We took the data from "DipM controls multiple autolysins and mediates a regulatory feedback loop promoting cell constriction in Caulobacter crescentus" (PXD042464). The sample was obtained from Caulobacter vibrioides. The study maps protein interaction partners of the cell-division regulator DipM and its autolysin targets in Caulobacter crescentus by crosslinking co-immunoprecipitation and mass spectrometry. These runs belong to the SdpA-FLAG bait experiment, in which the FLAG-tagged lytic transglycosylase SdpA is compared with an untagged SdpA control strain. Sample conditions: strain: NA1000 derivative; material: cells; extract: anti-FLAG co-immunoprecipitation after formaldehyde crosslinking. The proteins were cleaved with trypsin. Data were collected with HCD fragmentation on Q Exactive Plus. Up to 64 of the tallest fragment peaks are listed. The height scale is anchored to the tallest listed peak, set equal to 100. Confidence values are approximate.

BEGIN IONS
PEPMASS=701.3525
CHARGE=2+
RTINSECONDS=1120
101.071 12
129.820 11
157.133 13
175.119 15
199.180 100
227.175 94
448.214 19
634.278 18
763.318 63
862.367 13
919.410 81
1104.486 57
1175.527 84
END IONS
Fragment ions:
175.119	y1
448.214	y4
634.278	y6
763.318	y7
919.410	y9
1104.486	y11
1175.527	y12
227.175	b2
199.180	a2
101.071	Imm-Q
Interpretation: ILAGQGVEADSGER
ID confidence: 99%
Modifications: none; Elemental formula: C57H96N18O23; Monoisotopic mass: 1400.6896 Da; Precursor mass error: +0.6 ppm; Matched intensity: 94%; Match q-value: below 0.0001; Order not fixed by the main ion series: G4-Q5, G6-V7, A9-D10, S11-E13